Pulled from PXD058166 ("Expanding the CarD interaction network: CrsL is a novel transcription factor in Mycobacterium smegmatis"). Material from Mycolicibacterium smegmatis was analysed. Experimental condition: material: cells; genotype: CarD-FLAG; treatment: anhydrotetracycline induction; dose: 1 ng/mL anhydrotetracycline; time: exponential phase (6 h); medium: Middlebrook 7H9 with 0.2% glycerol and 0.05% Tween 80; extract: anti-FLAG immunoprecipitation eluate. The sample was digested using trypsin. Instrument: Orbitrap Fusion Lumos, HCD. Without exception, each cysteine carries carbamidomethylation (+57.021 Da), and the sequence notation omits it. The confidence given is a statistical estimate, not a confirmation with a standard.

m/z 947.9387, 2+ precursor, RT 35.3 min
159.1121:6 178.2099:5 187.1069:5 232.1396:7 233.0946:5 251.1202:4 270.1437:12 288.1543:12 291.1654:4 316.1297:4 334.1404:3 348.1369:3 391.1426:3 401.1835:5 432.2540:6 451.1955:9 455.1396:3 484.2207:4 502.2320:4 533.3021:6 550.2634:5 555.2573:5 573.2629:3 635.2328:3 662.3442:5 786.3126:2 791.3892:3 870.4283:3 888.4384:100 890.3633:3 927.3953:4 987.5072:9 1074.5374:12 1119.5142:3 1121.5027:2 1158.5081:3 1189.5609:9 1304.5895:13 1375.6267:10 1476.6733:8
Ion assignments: y2 +GR (232.1396), y4 +SI (432.2540), y5 +T (533.3021), y6 +E (662.3442), y7 +E (791.3892), y8 +P (888.4384), y9 +V (987.5072), y10 +S (1074.5374), y11 +D (1189.5609), y12 +D (1304.5895), y13 +A (1375.6267), y14 +T (1476.6733), b2 +SV (187.1069), b3 +T (288.1543), y8-H2O (870.4283), b3-H2O (270.1437), b4-H2O (401.1835), b5-H2O (502.2320), b6-H2O (573.2629), a2 (159.1121), int. TM (233.0946), int. TMT-H2O (316.1297), int. TMT (334.1404)
Rank 1: SVTMTADDSVPEETSIGR - very high, 99%
Molecular formula: C76H127N21O33S
Theoretical neutral mass: 1893.8626 Da
Precursor error: +0.1 ppm
Explained intensity: 79%
Backbone bonds with an ion: 14 of 17
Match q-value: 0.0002